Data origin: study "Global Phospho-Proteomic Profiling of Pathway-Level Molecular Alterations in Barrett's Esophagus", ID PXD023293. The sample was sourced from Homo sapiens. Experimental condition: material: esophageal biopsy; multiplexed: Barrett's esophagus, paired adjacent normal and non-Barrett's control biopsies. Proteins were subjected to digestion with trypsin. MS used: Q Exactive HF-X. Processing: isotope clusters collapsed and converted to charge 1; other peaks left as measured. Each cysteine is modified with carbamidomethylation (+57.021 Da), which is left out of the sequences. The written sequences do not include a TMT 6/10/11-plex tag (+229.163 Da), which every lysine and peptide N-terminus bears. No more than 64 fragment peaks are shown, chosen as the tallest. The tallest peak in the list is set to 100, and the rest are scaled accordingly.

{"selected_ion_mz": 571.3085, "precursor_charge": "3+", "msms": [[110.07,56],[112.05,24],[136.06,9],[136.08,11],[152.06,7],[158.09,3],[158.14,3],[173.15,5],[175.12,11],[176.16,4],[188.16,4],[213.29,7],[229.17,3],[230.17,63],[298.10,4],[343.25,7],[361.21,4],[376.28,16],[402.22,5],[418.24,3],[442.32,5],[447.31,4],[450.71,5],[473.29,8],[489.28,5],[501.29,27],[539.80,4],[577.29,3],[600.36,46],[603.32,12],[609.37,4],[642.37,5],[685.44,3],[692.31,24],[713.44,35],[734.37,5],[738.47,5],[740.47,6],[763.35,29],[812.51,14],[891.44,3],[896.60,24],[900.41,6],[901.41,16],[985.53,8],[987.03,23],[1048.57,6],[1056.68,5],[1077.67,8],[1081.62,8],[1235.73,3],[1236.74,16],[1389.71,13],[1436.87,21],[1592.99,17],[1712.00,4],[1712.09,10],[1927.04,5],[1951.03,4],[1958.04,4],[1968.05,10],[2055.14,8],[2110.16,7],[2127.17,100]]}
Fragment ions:
whole tag 230.17
imm. H 110.07
b(4) 600.36
b(5) 713.44
y(7) 763.35
b(3) 501.29
b(6) 812.51
y(6) 603.32
y(1) 175.12
a(3) 473.29
y(8) 900.41
y(5) 489.28
y(8)++ 450.71
b(2) 402.22
y(1)-NH3 158.09
y(4) 418.24
a(5) 685.44
Candidate peptides: {"DGVVLVHCNAGVSR": 0.99}
Formula: C69[13C]4H123N22[15N]O22S | Share of listed intensity explained: 40% | Bonds covered: 10 of 13 | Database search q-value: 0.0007 | Organism: Homo sapiens | Neutral mass: 1710.904 Da